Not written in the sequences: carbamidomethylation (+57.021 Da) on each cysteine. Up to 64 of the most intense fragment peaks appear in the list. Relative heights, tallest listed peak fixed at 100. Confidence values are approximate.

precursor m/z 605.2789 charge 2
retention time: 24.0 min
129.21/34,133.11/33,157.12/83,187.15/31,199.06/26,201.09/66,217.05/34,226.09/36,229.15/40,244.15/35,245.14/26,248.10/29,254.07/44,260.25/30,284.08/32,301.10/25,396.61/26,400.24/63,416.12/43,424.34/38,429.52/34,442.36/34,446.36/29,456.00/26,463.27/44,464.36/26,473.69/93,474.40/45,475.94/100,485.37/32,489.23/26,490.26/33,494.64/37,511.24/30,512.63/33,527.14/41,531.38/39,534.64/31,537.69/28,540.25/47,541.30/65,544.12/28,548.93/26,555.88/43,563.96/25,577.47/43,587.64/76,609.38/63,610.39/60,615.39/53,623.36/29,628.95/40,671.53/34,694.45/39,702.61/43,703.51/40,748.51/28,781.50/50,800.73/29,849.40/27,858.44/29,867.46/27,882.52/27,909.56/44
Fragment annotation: {"y7": 781.50, "y8": 909.56, "y6": 694.45, "y5": 623.36, "y8-H2O^2+": 446.36, "b3": 301.10}
Top candidate: GNEQSAFTEAR (confidence 0.98)
PTMs: none
Error: +0.9 ppm
Matched intensity: 8%
Residues the ladder does not order: G1-E3, F7-R11

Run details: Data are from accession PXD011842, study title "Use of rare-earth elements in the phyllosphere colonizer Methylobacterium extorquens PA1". The sample was prepared from Methylorubrum extorquens PA1. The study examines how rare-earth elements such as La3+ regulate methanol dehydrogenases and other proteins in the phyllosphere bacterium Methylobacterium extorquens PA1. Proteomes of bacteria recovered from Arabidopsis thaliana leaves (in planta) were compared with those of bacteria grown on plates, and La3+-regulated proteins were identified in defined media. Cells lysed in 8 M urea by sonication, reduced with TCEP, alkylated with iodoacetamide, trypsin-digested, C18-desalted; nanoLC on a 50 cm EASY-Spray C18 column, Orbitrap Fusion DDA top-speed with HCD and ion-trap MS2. Conditions of this sample: strain: PA1; material: bacterial cells. Protease for the digest: trypsin. Fragment spectra were generated by HCD and measured on Orbitrap Fusion. MS2 resolution: low (0.5 m/z tolerance).